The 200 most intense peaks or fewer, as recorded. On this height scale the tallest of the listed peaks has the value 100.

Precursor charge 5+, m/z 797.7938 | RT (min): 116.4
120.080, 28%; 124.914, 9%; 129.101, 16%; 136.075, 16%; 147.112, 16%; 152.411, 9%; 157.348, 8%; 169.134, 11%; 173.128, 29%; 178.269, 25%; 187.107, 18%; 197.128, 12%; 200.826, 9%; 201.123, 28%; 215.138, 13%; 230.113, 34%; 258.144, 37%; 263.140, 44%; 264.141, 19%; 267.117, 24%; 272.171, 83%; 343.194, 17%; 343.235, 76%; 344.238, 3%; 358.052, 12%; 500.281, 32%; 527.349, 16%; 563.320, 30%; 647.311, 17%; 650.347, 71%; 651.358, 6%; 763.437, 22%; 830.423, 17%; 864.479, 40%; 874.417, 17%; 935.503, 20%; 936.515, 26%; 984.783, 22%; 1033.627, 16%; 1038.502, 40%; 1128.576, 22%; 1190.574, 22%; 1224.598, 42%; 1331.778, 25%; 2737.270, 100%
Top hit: MFSTGNHPVEM(ox)LLPLHHLM(ox)EAGFDVDVATLSGYPVK
Confidence: 30%
Other contenders: M(ox)FSTGNHPVEM(ox)LLPLHHLMEAGFDVDVATLSGYPVK (20%); M(ox)FSTGNHPVEMLLPLHHLM(ox)EAGFDVDVATLSGYPVK (10%); something else (40%)
Observed mass: 3983.933 Da
Marked peaks (top candidate):
ion	m/z
immonium F	120.080
y1-H2O	129.101
immonium Y	136.075
y1	147.112
int LSG	258.144
y3	343.235
y3 iso1	344.238
y5	563.320
y6	650.347
y7	763.437
y8	864.479
y9	935.503
b24	2737.270

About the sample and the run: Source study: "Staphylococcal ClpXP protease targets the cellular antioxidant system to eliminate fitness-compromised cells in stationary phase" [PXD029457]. The sample derives from Staphylococcus aureus. Cleaved with trypsin. Run on Orbitrap Fusion Lumos.